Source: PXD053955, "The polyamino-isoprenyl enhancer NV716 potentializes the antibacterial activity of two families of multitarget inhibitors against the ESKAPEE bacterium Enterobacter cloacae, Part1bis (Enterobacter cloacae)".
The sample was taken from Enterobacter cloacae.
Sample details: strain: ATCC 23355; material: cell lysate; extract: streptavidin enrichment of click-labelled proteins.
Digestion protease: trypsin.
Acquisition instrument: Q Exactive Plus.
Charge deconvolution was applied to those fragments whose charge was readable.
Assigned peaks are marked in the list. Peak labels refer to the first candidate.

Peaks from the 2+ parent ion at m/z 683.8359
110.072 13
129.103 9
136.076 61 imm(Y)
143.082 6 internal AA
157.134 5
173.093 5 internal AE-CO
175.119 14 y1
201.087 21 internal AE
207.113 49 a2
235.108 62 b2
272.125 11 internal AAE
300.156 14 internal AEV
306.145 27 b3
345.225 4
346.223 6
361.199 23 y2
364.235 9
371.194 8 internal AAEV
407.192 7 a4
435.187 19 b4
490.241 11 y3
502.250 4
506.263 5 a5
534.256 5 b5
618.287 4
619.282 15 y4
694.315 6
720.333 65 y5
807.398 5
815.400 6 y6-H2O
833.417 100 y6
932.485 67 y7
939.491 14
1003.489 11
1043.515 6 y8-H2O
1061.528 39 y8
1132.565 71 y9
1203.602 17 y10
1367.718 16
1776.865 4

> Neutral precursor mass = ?
The neutral mass is 1365.657 Da, from (m/z − 1.00728) × 2.

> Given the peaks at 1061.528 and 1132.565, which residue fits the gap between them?
Observed 71.037, residue mass 71.037, matched to alanine (A).

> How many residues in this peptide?
It has 11 residues.

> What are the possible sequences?
YAAEVLTEEWR
How sure: 0.99

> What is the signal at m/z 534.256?
At m/z 534.256 the ion is b5, which denotes the first 5 residues (YAAEV), charge 1+.

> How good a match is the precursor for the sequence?
The expected m/z is 683.8355, making the error +0.6 ppm.

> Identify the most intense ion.
That's y6 at m/z 833.417, in other words the last 6 residues (LTEEWR), charge 1+.

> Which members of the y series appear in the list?
y1, y2, y3, y4, y5, y6, y7, y8, y9 and y10.